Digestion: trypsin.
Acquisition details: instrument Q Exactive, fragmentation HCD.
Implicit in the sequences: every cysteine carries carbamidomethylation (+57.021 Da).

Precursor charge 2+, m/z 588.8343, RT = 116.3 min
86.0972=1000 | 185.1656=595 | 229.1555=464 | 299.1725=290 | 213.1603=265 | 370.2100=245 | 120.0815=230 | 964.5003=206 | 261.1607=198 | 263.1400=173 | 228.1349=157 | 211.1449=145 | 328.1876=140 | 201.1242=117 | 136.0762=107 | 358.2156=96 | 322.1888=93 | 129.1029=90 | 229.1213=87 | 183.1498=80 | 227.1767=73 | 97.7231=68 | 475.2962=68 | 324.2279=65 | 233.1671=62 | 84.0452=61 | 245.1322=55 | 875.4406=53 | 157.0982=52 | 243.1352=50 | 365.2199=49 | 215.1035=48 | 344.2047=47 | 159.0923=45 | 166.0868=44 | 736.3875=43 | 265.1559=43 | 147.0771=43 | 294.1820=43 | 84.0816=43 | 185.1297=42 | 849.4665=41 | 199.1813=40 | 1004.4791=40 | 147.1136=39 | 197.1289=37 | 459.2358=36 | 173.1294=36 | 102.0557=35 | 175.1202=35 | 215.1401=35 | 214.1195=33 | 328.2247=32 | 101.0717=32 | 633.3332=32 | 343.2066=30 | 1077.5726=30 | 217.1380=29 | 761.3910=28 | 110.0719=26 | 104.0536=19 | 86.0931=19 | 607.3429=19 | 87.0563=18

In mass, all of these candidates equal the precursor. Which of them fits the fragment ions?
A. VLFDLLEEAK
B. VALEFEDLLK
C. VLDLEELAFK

VLDLEELAFK, option C.

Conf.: very strong, 99%
Ions assigned:
86.0972	L/I immonium
185.1656	a2
213.1603	b2
120.0815	F immonium
964.5003	y8
328.1876	b3
129.1029	y1-H2O
84.0452	E-H2O immonium
243.1352	internal-LE
365.2199	y3
736.3875	y6
294.1820	y2
84.0816	K-NH3 immonium
185.1297	internal-LA
849.4665	y7
147.1136	y1
102.0557	E immonium
215.1401	internal-LE-CO
1077.5726	y9
607.3429	y5